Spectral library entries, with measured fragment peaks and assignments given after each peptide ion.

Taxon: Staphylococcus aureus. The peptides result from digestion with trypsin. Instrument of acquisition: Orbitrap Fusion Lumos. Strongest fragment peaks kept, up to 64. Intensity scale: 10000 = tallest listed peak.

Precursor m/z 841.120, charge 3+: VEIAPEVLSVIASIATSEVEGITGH
110.164 = 878
156.077 = 2198 <y1>
178.271 = 1367
201.122 = 4717 <a2>
213.098 = 1598 <y2>
229.117 = 10000 <b2>
237.999 = 1282
306.365 = 1993
314.144 = 4971 <y3>
326.171 = 3513 <internal PEV>
328.185 = 4260
342.203 = 3381 <b3>
439.250 = 2124
441.269 = 1606
484.249 = 2729 <y5>
510.290 = 2930 <b5>
613.282 = 2534
695.506 = 1960
712.355 = 2605 <y7>
801.901 = 3054
928.437 = 2537 <y9>
1019.570 = 2634 <b10-H2O>
1029.491 = 3784 <y10>
1100.523 = 3450 <y11>
1384.425 = 2639
1626.823 = 2847
Estimated confidence: 0.99